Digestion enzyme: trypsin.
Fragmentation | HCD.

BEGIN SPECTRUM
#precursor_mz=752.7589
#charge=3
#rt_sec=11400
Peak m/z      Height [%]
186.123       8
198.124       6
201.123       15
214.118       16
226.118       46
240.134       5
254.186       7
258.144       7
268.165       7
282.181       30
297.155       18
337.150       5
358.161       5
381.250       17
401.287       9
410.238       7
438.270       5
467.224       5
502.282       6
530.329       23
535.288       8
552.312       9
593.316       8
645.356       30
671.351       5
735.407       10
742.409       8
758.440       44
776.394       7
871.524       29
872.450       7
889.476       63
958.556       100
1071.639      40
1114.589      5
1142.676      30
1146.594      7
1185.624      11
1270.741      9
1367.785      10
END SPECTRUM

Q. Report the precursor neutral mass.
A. 2255.255 Da, found by subtracting 1.00728 from the m/z and multiplying the difference by 3.

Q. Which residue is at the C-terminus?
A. Residue: arginine (R).

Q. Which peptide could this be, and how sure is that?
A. LSGLKENFPQAISLLDELLR, probability 99%

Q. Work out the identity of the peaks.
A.
- int. PQ-CO, 198.124
- b2, 201.123
- int. PQ, 226.118
- b3-H2O, 240.134
- b3, 258.144
- int. PQA, 297.155
- int. LDE, 358.161
- y3, 401.287
- int. PQAI, 410.238
- y4, 530.329
- b11²⁺, 593.316
- y5, 645.356
- b7, 742.409
- y6, 758.440
- y7, 871.524
- b8-NH3, 872.450
- b8, 889.476
- y8, 958.556
- y9, 1071.639
- b10, 1114.589
- y10, 1142.676
- b11, 1185.624
- y11, 1270.741
- y12, 1367.785

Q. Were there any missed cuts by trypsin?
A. Yes: after K5 (1 in all).

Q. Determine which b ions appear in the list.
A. b2, b3, b7, b8, b10 and b11.